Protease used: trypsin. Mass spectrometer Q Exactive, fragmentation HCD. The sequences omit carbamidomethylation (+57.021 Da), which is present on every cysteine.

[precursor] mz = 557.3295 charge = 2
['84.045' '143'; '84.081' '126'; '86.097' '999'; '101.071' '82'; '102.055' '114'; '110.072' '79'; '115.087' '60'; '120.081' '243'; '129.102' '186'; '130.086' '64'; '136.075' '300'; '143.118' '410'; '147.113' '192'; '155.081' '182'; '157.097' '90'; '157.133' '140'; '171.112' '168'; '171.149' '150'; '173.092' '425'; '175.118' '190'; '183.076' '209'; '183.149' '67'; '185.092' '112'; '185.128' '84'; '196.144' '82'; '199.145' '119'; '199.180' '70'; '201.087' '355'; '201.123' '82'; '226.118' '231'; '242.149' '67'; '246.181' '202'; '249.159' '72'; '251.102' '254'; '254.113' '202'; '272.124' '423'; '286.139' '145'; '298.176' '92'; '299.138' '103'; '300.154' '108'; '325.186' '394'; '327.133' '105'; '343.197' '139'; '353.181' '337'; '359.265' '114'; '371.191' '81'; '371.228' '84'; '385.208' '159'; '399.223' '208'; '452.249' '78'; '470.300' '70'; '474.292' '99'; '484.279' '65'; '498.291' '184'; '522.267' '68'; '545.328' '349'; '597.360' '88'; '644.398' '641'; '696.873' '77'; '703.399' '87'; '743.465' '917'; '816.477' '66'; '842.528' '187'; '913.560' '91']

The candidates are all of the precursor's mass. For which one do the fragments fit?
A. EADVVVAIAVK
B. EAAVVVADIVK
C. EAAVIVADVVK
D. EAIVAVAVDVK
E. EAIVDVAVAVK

Select B (EAAVVVADIVK). Compare the matched b and y ions: 4 for A, 11 for B, 9 for C, 5 for D and 4 for E.

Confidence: 0.99
What each peak is: Imm-E-H2O 84.045, Imm-K-NH3 84.081, Imm-L/I 86.097, a1+ 102.055, y1-H2O+ 129.102, y1-NH3+ 130.086, internal AV-CO 143.118, y1+ 147.113, internal AV 171.112, internal VV-CO 171.149, a2+ 173.092, b2-H2O+ 183.076, internal VV 199.145, b2+ 201.087, internal AAV 242.149, y2+ 246.181, b3-H2O+ 254.113, b3+ 272.124, internal VAD 286.139, internal ADI 300.154, a4+ 343.197, b4-H2O+ 353.181, y3+ 359.265, b4+ 371.191, internal VVAD 385.208, internal VADI 399.223, b5-H2O+ 452.249, y4+ 474.292, y5+ 545.328, y6+ 644.398, y7+ 743.465, y8+ 842.528